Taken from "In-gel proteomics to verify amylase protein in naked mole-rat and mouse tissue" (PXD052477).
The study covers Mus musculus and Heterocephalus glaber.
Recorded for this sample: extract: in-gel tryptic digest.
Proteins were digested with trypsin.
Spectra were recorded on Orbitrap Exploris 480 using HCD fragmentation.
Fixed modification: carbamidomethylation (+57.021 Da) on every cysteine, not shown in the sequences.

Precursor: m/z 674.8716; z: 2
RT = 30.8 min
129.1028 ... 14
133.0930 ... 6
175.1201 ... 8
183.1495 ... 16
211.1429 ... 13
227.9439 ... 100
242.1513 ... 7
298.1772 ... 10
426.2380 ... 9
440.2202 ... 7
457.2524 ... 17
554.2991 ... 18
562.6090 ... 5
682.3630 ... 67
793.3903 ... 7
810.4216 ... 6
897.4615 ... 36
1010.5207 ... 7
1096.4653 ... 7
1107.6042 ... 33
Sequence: GALPLSQPQPGQR (very strong)
Mods: none | Chemical formula: C58H97N19O18 | Precursor error: +2.0 ppm | Matched intensity: 67% | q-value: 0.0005 | Protein's organism: Heterocephalus glaber | Order not shown by the fragments: G1-L3, P8-Q9, P10-Q12
Matched peaks:
175.1201	y1+
457.2524	y4+
682.3630	y6+
810.4216	y7+
897.4615	y8+
1010.5207	y9+
1107.6042	y10+
554.2991	y10++
242.1513	b3+
440.2202	y4-NH3+
793.3903	y7-NH3+
183.1495	internal LP-CO
211.1429	internal LP
298.1772	internal PLS
426.2380	internal PLSQ